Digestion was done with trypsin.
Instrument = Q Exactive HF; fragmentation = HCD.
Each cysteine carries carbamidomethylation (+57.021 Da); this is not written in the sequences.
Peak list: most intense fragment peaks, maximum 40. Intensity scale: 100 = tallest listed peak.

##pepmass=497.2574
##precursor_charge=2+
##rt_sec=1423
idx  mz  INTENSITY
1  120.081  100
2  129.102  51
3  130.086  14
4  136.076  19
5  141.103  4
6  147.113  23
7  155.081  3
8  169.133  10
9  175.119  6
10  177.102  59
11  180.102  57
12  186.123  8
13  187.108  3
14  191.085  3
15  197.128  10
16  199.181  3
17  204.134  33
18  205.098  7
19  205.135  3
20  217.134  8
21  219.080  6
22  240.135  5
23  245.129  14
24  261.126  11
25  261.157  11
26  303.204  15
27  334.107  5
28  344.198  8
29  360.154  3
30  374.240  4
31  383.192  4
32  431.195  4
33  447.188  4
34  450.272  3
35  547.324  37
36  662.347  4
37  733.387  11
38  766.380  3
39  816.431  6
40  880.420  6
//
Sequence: IM[Oxidation]ADPFVGK (0.99)
Molecular formula: C45H72N10O13S | Theoretical neutral mass: 992.5001 Da | Mass error: +0.1 ppm | Backbone bonds with an ion: 8 of 8 | Observed mass: 992.500 Da | Residues the ladder does not order: none
Peak assignments:
147.113: y1
204.134: y2
303.204: y3
450.272: y4
547.324: y5
662.347: y6
733.387: y7
880.420: y8
261.126: b2
447.188: b4
129.102: y1-H2O
130.086: y1-NH3
186.123: y2-H2O
187.108: y2-NH3
197.128: b2-CH4SO
383.192: b4-CH4SO
191.085: internal M[Oxidation]A-CO
217.134: internal PF-CO
219.080: internal M[Oxidation]A
245.129: internal PF
334.107: internal M[Oxidation]AD
344.198: internal PFV
360.154: internal DPF
431.195: internal ADPF
120.081: immonium F
205.135: y2 iso1